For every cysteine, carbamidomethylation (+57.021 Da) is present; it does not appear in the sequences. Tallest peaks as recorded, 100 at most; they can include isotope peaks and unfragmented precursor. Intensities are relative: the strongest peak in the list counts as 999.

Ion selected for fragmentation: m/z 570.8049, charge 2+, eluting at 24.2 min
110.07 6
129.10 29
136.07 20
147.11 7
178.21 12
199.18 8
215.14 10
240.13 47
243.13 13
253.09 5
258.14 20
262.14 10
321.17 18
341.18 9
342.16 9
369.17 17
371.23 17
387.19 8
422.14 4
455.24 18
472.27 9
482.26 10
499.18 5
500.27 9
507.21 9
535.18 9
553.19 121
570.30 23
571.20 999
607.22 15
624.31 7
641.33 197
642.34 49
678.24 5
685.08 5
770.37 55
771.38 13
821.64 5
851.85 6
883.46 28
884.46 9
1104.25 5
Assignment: GSILEPSNAPR
How sure: probable
PTMs: none
Calculated monoisotopic mass: 1139.5935 Da
Precursor error: +1.5 ppm
Intensity explained: 27%
Cleavages seen: 3 of 10
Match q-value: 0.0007
Protein: KsdD-like steroid dehydrogenase MSMEG_5835 (MSMEG_5835, A0R4H4)
Stretches of unproven order: G1-I3, P6-R11
Explained peaks: [(215.14, "internal LE-CO"), (240.13, "b3-H2O"), (243.13, "internal LE"), (258.14, "b3"), (321.17, "y6^2"), (371.23, "b4"), (472.27, "a5"), (482.26, "b5-H2O"), (500.27, "b5"), (624.31, "y6-NH3"), (641.33, "y6"), (642.34, "y6 M+1"), (770.37, "y7"), (771.38, "y7 M+1"), (883.46, "y8"), (884.46, "y8 M+1")]

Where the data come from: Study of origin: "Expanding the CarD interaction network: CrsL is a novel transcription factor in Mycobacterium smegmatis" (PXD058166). The sample was obtained from Mycolicibacterium smegmatis. The sample: material: cells; genotype: ApeB-FLAG; treatment: anhydrotetracycline induction; dose: 10 ng/mL anhydrotetracycline; time: stationary phase (24 h); medium: Middlebrook 7H9 with 0.2% glycerol and 0.05% Tween 80; extract: anti-FLAG immunoprecipitation eluate. The sample was digested using trypsin. Fragmentation by HCD; spectra measured on Orbitrap Fusion Lumos.